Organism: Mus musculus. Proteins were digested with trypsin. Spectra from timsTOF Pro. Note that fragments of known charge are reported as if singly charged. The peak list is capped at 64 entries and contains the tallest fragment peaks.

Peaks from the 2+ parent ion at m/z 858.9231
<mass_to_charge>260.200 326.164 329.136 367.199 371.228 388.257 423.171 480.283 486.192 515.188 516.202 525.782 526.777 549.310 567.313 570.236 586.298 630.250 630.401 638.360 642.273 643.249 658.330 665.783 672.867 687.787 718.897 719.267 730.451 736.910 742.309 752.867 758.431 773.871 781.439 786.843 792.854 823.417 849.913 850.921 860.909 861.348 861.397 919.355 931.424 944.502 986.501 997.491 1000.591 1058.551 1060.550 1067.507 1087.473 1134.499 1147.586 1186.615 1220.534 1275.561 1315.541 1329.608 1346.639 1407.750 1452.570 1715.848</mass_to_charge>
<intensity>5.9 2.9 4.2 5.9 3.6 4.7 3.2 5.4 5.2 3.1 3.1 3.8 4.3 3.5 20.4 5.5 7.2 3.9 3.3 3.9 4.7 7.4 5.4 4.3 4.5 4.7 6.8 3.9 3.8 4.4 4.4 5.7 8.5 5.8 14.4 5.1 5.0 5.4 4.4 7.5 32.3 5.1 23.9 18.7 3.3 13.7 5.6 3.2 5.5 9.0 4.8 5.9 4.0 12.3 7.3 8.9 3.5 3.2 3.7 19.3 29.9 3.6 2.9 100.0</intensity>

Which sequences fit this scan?
QEIC(+57.02)QNYK(+86.04)SLYGK, very likely, 90%

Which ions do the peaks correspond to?
  367.199 y3
  480.283 y4
  549.310 y5-H2O
  567.313 y5
  781.439 y6
  849.913 p-H2O(2+)
  919.355 b7-NH3
  944.502 y7
  1058.551 y8
  1186.615 y9
  1220.534 b9-NH3
  1329.608 y10-NH3
  1346.639 y10

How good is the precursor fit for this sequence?
The calculated m/z comes out at 858.9167, for an error of +7.4 ppm.

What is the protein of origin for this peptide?
Annexin A6 (Anxa6, P14824), residues 56 to 68; number of other genes with the same peptide: 1.